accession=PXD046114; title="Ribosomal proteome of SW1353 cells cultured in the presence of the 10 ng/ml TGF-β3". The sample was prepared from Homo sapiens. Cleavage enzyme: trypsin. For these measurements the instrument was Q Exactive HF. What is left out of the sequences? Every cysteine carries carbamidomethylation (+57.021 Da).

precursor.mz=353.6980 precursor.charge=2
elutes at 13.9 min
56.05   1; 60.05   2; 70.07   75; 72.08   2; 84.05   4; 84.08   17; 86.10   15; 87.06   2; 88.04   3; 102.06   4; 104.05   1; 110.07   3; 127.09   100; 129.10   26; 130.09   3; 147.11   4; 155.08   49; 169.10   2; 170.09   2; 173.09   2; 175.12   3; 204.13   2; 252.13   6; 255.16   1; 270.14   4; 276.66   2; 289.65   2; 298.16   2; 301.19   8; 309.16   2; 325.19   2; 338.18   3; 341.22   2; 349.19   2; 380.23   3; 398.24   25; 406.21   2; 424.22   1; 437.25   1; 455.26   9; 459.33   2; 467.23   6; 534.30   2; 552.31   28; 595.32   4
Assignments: 127.09 a2; 70.07 immonium P; 155.08 b2; 552.31 y6; 129.10 y1-H2O; 398.24 y4; 84.08 immonium K-NH3; 455.26 y5; 301.19 y3; 252.13 b3; 147.11 y1; 380.23 y4-H2O; 130.09 y1-NH3; 325.19 y7^2; 276.66 y6^2; 349.19 int. PPGP; 406.21 b5; 309.16 b4; 204.13 y2
Candidate peptides:
1) GPPGPPGK 99%
Modifications: none
Precursor mass error: +0.7 ppm
Bond coverage: 7 of 7
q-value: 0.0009
Residues the ladder does not order: none